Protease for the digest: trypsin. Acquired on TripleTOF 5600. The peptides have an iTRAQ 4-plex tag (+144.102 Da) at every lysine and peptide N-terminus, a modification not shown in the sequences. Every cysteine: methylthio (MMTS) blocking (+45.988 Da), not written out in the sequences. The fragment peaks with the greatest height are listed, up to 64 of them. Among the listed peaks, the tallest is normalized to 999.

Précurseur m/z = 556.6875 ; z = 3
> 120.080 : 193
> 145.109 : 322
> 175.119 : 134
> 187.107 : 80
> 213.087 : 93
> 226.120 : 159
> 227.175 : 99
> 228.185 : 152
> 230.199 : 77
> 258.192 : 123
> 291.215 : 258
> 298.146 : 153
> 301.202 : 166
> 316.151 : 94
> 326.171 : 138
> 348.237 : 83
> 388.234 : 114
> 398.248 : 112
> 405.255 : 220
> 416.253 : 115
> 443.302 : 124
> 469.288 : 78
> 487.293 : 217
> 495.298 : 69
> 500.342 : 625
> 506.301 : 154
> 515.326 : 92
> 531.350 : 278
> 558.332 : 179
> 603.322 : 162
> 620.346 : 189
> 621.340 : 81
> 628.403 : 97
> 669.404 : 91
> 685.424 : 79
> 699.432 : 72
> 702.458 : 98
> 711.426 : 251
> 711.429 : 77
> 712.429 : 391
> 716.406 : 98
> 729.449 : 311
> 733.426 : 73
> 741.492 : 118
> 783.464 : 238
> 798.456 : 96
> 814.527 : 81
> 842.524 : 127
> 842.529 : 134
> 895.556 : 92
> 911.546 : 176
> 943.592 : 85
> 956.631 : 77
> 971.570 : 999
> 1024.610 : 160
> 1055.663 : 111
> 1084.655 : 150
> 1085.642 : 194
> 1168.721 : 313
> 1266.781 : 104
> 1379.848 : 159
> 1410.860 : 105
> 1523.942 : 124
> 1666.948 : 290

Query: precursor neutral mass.
1667.041 Da, where the mass equals 3 times (m/z − 1.00728).

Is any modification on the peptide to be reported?
No modifications to list.

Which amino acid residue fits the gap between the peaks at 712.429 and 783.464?
The peaks are 71.035 apart, matching alanine (A) with residue mass 71.037.

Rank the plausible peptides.
LLELKAPDIIVR, very high

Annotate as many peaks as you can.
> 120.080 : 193 [n/a]
> 145.109 : 322 [whole tag]
> 175.119 : 134 [y1]
> 187.107 : 80 [n/a]
> 213.087 : 93 [n/a]
> 226.120 : 159 [n/a]
> 227.175 : 99 [n/a]
> 228.185 : 152 [n/a]
> 230.199 : 77 [a1]
> 258.192 : 123 [b1]
> 291.215 : 258 [n/a]
> 298.146 : 153 [n/a]
> 301.202 : 166 [n/a]
> 316.151 : 94 [n/a]
> 326.171 : 138 [n/a]
> 348.237 : 83 [n/a]
> 388.234 : 114 [n/a]
> 398.248 : 112 [n/a]
> 405.255 : 220 [n/a]
> 416.253 : 115 [n/a]
> 443.302 : 124 [b5²⁺]
> 469.288 : 78 [n/a]
> 487.293 : 217 [n/a]
> 495.298 : 69 [n/a]
> 500.342 : 625 [n/a]
> 506.301 : 154 [n/a]
> 515.326 : 92 [n/a]
> 531.350 : 278 [n/a]
> 558.332 : 179 [n/a]
> 603.322 : 162 [n/a]
> 620.346 : 189 [n/a]
> 621.340 : 81 [n/a]
> 628.403 : 97 [n/a]
> 669.404 : 91 [n/a]
> 685.424 : 79 [n/a]
> 699.432 : 72 [n/a]
> 702.458 : 98 [n/a]
> 711.426 : 251 [n/a]
> 711.429 : 77 [n/a]
> 712.429 : 391 [y6]
> 716.406 : 98 [n/a]
> 729.449 : 311 [n/a]
> 733.426 : 73 [n/a]
> 741.492 : 118 [n/a]
> 783.464 : 238 [y7]
> 798.456 : 96 [n/a]
> 814.527 : 81 [n/a]
> 842.524 : 127 [n/a]
> 842.529 : 134 [n/a]
> 895.556 : 92 [n/a]
> 911.546 : 176 [n/a]
> 943.592 : 85 [n/a]
> 956.631 : 77 [b6]
> 971.570 : 999 [n/a]
> 1024.610 : 160 [n/a]
> 1055.663 : 111 [y8]
> 1084.655 : 150 [n/a]
> 1085.642 : 194 [n/a]
> 1168.721 : 313 [b8]
> 1266.781 : 104 [n/a]
> 1379.848 : 159 [n/a]
> 1410.860 : 105 [y11]
> 1523.942 : 124 [n/a]
> 1666.948 : 290 [n/a]

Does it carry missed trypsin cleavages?
Yes, 1; the enzyme did not cut after K5.